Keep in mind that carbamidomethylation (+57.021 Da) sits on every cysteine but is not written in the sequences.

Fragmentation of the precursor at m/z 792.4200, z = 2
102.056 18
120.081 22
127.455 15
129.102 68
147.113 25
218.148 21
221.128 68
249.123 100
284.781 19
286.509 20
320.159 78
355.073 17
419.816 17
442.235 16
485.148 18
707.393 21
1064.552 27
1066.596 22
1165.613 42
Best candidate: TFAVTDELVFKDAK
Est. probability: 0.90
Could also be: none
Modifications: none | Chemical formula: C73H114N16O23 | Backbone bonds with an ion: 6 of 13 | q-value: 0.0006 | Protein match: Coiled-coil domain-containing protein 22 (CCDC22, O60826) | Protein positions: 535-548 | Protein's organism: Homo sapiens | Precursor neutral mass: 1582.825 Da | Order not fixed by the main ion series: T1-F2, D6-D12
Matched peaks:
102.056 18 immonium E
120.081 22 immonium F
127.455 15 unknown
129.102 68 y1-H2O
147.113 25 y1
218.148 21 y2
221.128 68 a2
249.123 100 b2
284.781 19 unknown
286.509 20 unknown
320.159 78 b3
355.073 17 unknown
419.816 17 unknown
442.235 16 unknown
485.148 18 unknown
707.393 21 unknown
1064.552 27 y9
1066.596 22 unknown
1165.613 42 y10

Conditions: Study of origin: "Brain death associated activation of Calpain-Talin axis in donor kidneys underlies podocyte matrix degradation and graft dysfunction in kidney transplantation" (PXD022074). The sample was sourced from Homo sapiens. Recorded for this sample: run type: fraction series; material: kidney cortex biopsy, pooled; fraction: gel slice 10. The peptides result from digestion with trypsin. Instrument: Q Exactive HF.